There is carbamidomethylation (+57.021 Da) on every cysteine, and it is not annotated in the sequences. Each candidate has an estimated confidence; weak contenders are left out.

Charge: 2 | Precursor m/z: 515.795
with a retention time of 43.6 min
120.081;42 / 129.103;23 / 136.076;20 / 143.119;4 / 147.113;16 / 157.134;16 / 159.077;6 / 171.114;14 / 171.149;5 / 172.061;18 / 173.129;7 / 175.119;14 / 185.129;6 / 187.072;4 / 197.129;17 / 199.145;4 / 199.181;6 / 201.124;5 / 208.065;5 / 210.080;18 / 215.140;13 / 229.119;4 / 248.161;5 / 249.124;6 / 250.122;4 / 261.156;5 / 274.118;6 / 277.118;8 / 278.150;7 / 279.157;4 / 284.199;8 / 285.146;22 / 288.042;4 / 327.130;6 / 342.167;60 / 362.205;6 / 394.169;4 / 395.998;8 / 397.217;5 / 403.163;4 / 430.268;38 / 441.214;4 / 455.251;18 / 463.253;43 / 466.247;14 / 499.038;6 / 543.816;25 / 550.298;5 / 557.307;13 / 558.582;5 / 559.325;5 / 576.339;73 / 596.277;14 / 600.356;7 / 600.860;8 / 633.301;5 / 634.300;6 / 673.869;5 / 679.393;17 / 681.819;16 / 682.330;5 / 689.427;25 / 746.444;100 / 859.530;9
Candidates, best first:
1. (+42.01)-EIGILTTNK (prob. 99%)
Theoretical neutral mass: 1029.5706 Da
Matched intensity: 57%
Observed mass: 1029.575 Da
Peak labels: 147.113 is y1, 261.156 is y2, 362.205 is y3, 463.253 is y4, 576.339 is y5, 689.427 is y6, 746.444 is y7, 859.530 is y8, 430.268 is y8(2+), 172.061 is b1, 285.146 is b2, 342.167 is b3, 455.251 is b4, 129.103 is y1-H2O, 143.119 is int(IG-CO), 171.114 is int(IG), 197.129 is int(LT-H2O), 215.140 is int(LT), 284.199 is int(IGI)

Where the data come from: The sample comes from Homo sapiens. Enzyme used for proteolysis: trypsin. Acquired with HCD fragmentation.